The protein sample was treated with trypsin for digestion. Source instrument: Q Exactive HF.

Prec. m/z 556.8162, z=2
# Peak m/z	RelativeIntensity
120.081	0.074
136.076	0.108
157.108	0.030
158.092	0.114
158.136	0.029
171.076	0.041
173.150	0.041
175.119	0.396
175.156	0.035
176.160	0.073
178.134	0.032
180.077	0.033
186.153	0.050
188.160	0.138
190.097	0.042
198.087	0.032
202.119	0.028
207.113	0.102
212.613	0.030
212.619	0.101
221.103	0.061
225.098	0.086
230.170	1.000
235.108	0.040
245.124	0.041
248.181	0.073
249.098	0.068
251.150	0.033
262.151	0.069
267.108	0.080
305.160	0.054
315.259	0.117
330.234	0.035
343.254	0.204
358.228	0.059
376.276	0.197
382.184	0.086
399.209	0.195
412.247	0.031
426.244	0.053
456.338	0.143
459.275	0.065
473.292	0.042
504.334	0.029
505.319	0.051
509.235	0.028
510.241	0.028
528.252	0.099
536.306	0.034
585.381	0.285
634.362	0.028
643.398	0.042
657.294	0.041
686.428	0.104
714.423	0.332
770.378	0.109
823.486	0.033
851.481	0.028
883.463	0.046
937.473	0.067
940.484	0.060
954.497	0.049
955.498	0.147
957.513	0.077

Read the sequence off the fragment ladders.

For the precursor at m/z 556.8162 in charge state 2+, the neutral mass is 1111.618 Da.

Stepping through the y ions from the C-terminus, beginning from water plus a proton (19.018):
y1 175.119: +156.101 = R
y2 262.151: +87.032 = S
y3 399.209: +137.058 = H
y4 528.252: +129.043 = E
y5 657.294: +129.042 = E
y6 770.378: +113.084 = L/I
Gap between the last y ion and the whole peptide (MH+): 342.25 = L/I with the terminal +229.16

b ladder, starting at 1.007 for a proton, read from the N-terminus:
b1 343.254: +342.247 = L/I with the terminal +229.16
b2 456.338: +113.084 = L/I
b3 585.381: +129.043 = E
b4 714.423: +129.042 = E
b5 851.481: +137.058 = H
From the last b ion to the whole peptide (MH+ - H2O): 243.13 = a gap that may be R + S (this step gives no order)

The peptide assignment is [+229.1629]-LLEEHSR, for which the calculated mass is 1111.619 Da. Note that the steps do not separate L from I.

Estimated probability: 99%
Peak labels:
ion	m/z
y1	175.12
y2	262.15
y3	399.21
y4	528.25
y5	657.29
y6	770.38
b1	343.25
b2	456.34
b3	585.38
b4	714.42
b5	851.48
b5^2	426.24
y1-18	157.11
y1-17	158.09
y2-17	245.12
y3-17	382.18
y4-18	510.24
a1	315.26
a4	686.43
a5	823.49
int LEEH	509.24
intact tag	230.17